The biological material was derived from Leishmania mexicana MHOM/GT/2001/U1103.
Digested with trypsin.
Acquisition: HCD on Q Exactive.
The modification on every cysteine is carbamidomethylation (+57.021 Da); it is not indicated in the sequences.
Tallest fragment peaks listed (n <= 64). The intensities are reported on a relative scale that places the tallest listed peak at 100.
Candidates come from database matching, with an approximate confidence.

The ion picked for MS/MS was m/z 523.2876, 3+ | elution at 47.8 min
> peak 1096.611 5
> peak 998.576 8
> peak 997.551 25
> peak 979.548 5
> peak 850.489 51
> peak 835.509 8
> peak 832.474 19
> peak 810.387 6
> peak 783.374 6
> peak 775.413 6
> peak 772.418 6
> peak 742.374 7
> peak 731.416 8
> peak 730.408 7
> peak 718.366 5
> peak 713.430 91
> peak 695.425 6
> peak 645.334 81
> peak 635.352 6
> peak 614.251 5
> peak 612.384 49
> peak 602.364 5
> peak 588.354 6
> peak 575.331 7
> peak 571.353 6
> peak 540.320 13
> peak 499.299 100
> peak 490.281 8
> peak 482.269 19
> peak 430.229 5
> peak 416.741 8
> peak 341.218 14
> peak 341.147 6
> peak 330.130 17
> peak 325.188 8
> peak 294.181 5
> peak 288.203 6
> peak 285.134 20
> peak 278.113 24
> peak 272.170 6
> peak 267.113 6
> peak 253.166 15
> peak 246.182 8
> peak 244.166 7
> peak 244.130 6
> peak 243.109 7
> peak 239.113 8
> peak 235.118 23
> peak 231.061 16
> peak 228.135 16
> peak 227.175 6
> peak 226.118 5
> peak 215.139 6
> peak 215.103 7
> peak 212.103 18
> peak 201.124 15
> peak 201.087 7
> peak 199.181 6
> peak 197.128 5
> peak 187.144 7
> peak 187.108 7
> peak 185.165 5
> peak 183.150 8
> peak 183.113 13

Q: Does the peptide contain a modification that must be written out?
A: Nope.

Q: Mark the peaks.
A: 187.11 internal DV-CO | 187.14 internal TL-CO | 197.13 internal TL-H2O | 212.10 internal PN | 215.10 internal DV | 215.14 internal TL | 228.14 internal NL | 231.06 internal DD | 239.11 internal HT | 244.13 internal KD | 285.13 internal FH | 288.20 y2 | 325.19 internal LPN | 330.13 internal DDV | 416.74 y7-H2O++ | 482.27 y4-NH3 | 490.28 y8-H2O++ | 499.30 y4 | 612.38 y5 | 695.43 y6-H2O | 713.43 y6 | 832.47 y7-H2O | 850.49 y7 | 979.55 y8-H2O | 997.55 y8

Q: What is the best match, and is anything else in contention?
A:
  LKDDVFHTLPNLR: fairly high

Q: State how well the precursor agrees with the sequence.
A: The calculated value is m/z 523.2912, and the resulting error is -6.9 ppm.

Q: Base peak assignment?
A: For m/z 499.299, the assignment is y4: the last 4 residues (PNLR), charge 1+.